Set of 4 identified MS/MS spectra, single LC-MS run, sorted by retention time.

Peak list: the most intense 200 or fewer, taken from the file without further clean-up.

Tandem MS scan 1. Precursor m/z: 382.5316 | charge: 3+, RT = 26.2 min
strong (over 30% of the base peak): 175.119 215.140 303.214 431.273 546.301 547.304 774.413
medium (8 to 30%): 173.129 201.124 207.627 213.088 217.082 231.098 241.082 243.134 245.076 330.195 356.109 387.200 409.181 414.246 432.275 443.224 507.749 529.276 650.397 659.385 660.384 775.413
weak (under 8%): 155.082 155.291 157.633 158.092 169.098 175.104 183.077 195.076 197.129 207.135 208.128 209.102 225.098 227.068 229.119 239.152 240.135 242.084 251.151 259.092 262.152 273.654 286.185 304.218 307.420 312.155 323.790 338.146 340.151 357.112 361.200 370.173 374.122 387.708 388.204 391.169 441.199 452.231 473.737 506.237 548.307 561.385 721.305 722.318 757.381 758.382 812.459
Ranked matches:
* LEEDIDQKR - 0.99
Calculated monoisotopic mass: 1144.5724 Da | Explained intensity: 78% | Bonds covered: 7 of 8 | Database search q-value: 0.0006 | Stretches of unproven order: L1-E2
Ions assigned:
ion	m/z
y1+ +R	175.119
y2+ +K	303.214
y3+ +Q	431.273
y4+ +D	546.301
y4++	273.654
y5+ +I	659.385
y5++	330.195
y6+ +D	774.413
y6++	387.708
y7++ +E	452.231
b2+ +LE	243.134
y1-NH3+	158.092
y2-NH3+	286.185
y3-NH3+	414.246
y3-NH3++	207.627
y4-NH3+	529.276
y6-NH3+	757.381
y7-H2O++	443.224
y8-H2O++	507.749
a2+	215.140
DI-CO internal	201.124
ED-CO internal	217.082
ED-H2O internal	227.068
DI internal	229.119
EE-CO internal	231.098
EE-H2O internal	241.082
ED internal	245.076
EE internal	259.092
EED-H2O internal	356.109
EED internal	374.122
y3-NH3++ isotope	208.128
EE-H2O internal isotope	242.084
y2+ isotope	304.218
EED-H2O internal isotope	357.112
y3+ isotope	432.275
y4+ isotope	547.304
y4+ 2nd isotope	548.307
y5+ isotope	660.384
y6+ isotope	775.413

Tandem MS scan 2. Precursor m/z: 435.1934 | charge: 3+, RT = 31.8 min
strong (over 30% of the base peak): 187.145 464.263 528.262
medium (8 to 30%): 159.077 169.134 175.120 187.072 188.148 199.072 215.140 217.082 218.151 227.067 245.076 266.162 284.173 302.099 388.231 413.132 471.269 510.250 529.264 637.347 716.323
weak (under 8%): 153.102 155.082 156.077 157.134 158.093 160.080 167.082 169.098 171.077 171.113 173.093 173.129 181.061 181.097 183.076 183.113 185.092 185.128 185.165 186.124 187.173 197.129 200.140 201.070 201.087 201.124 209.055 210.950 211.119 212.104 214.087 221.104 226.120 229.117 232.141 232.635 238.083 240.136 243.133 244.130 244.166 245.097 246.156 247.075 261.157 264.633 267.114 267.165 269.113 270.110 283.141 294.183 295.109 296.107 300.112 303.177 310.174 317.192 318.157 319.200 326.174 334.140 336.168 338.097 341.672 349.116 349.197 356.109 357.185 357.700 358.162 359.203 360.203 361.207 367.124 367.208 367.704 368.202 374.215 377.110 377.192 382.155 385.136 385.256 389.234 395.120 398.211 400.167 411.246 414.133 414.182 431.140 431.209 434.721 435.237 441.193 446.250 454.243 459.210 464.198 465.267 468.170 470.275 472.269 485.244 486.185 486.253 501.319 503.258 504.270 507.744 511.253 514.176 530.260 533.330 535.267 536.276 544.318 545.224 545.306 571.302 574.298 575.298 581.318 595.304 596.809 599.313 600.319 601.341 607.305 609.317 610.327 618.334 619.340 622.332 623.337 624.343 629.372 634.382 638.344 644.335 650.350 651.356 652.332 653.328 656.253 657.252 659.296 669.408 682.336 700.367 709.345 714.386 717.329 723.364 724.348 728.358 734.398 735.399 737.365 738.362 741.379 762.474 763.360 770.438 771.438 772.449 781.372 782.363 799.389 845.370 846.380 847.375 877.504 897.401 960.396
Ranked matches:
* TIEDEGMPM[Oxidation]HK - 0.99
Calculated monoisotopic mass: 1302.5584 Da | Explained intensity: 35% | Bonds covered: 7 of 10 | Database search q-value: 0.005 | Stretches of unproven order: T1-I2, G6-M7, H10-K11
Ions assigned:
ion	m/z
y2+ +HK	284.173
y3+ +M[Oxidation]	431.209
y4+ +P	528.262
y4++	264.633
y6+ +GM	716.323
y7+ +E	845.370
y8+ +D	960.396
y9++ +E	545.224
b2+ +TI	215.140
b4+ +ED	459.210
y2-H2O+	266.162
y3-CH4SO+	367.208
y3-NH3+	414.182
y4-CH4SO+	464.263
y4-H2O+	510.250
y4-CH4SO++	232.635
y5-CH4SO+	595.304
y7-CH4SO+	781.372
b2-H2O+	197.129
b3-H2O+	326.174
a2+	187.145
DEG internal	302.099
IED internal	358.162
PM[Oxidation]H internal	382.155
EDEG internal	431.140
a2+ isotope	188.148
y2-H2O+ isotope	267.165
y4-CH4SO+ isotope	465.267
y4-H2O+ isotope	511.253
y4+ isotope	529.264
y6+ isotope	717.329
y7+ isotope	846.380

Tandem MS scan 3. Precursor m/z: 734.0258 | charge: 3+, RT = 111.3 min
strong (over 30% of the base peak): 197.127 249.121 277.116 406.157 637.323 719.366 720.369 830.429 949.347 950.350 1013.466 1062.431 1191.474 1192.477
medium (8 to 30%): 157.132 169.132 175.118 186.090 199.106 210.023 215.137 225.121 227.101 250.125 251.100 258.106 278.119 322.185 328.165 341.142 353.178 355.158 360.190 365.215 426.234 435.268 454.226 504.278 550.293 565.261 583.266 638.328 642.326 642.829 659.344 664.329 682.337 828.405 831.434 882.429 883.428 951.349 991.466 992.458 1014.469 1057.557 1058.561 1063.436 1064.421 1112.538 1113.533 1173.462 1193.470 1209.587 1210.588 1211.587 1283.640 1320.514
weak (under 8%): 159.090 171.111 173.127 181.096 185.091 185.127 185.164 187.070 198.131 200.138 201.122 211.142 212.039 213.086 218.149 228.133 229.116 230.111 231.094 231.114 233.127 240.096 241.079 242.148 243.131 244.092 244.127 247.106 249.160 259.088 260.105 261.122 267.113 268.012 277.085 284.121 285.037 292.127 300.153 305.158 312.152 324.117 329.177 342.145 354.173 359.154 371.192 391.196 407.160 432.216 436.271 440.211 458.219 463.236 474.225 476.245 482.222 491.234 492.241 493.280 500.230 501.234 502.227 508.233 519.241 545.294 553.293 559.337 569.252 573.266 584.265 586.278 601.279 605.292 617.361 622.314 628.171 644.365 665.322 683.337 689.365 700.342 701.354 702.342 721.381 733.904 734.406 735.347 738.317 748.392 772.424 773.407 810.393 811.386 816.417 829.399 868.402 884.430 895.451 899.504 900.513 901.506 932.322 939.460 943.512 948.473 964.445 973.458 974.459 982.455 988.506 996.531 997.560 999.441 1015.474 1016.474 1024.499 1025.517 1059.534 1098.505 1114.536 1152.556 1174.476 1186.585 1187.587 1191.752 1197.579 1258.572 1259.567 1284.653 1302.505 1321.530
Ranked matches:
* ELQETVQYPVMYPEQFAK - 0.99
Calculated monoisotopic mass: 2199.0558 Da | Explained intensity: 29% | Bonds covered: 15 of 17 | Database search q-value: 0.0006 | Stretches of unproven order: E1-L2, A17-K18
Ions assigned:
ion	m/z
y2+ +AK	218.149
y3+ +F	365.215
y4+ +Q	493.280
y5+ +E	622.314
y6+ +P	719.366
y6++	360.190
y7+ +Y	882.429
y8+ +M	1013.466
y9+ +V	1112.538
y10+ +P	1209.587
y10++	605.292
b2+ +EL	243.131
b3+ +Q	371.192
b4+ +E	500.230
b5+ +T	601.279
b6+ +V	700.342
b7+ +Q	828.405
b8+ +Y	991.466
y2-H2O+	200.138
y2-NH3+	201.122
y4-NH3+	476.245
y6-H2O+	701.354
y6-NH3+	702.342
b2-H2O+	225.121
b3-H2O+	353.178
b4-H2O+	482.222
b5-H2O+	583.266
b6-H2O+	682.337
b7-H2O+	810.393
b7-NH3+	811.386
b8-H2O+	973.458
a2+	215.137
PVM internal	328.165
TVQ internal	329.177
QET-H2O internal	341.142
PEQ internal	355.158
QET internal	359.154
VQY internal	391.196
QETV internal	458.219
TVQY internal	492.241
PEQF internal	502.227
PEQFA internal	573.266
QET-H2O internal isotope	342.145
b4+ isotope	501.234
b5-H2O+ isotope	584.265
b6-H2O+ isotope	683.337
y6+ isotope	720.369
y7+ isotope	883.428
y7+ 2nd isotope	884.430
b8-H2O+ isotope	974.459
y8+ isotope	1014.469
y8+ 2nd isotope	1015.474
y8+ 3rd isotope	1016.474
y9+ isotope	1113.533
y9+ 2nd isotope	1114.536
y10+ isotope	1210.588
y10+ 2nd isotope	1211.587

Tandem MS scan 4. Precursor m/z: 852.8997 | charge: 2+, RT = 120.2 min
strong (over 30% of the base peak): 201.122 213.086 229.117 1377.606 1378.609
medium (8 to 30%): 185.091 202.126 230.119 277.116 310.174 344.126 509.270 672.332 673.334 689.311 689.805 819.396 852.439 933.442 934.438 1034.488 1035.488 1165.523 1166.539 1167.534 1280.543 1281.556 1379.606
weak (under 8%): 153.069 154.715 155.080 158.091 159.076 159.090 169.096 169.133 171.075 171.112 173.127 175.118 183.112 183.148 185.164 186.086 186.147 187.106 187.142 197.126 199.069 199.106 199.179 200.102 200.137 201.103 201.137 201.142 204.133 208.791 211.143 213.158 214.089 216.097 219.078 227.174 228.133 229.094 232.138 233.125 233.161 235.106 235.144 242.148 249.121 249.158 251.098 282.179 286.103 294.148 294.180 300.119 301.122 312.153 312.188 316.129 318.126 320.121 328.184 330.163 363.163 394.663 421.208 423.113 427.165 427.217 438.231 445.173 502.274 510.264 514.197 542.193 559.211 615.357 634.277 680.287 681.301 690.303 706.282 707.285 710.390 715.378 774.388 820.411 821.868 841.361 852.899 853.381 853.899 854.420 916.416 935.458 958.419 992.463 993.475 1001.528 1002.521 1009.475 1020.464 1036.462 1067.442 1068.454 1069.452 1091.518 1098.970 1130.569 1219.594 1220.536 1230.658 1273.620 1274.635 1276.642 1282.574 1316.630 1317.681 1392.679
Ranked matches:
* DLVPDMTNFYAQYK - 0.99
Calculated monoisotopic mass: 1703.7865 Da | Explained intensity: 68% | Bonds covered: 11 of 13 | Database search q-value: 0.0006 | Stretches of unproven order: D1-L2, Y13-K14
Ions assigned:
ion	m/z
y2+ +YK	310.174
y3+ +Q	438.231
y4+ +A	509.270
y5+ +Y	672.332
y6+ +F	819.396
y7+ +N	933.442
y8+ +T	1034.488
y9+ +M	1165.523
y10+ +D	1280.543
y11+ +P	1377.606
y11++	689.311
b2+ +DL	229.117
b3+ +V	328.184
y3-NH3+	421.208
y7-NH3+	916.416
a2+	201.122
precursor++	852.899
VP-CO internal	169.133
PD-CO internal	185.091
LV-CO internal	185.164
VP internal	197.126
AQ internal	200.102
PD internal	213.086
LV internal	213.158
TN internal	216.097
YA internal	235.106
VPD internal	312.153
PDM internal	344.126
TNF internal	363.163
PDMT internal	445.173
PDMTN internal	559.211
PDMTNF internal	706.282
a2+ isotope	202.126
PD internal isotope	214.089
b2+ isotope	230.119
y5+ isotope	673.334
PDMTNF internal isotope	707.285
y7+ isotope	934.438
y8+ isotope	1035.488
y10+ isotope	1281.556
y11+ isotope	1378.609
y11+ 2nd isotope	1379.606

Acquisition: Enzyme used for proteolysis: trypsin. Acquired on Q Exactive with HCD.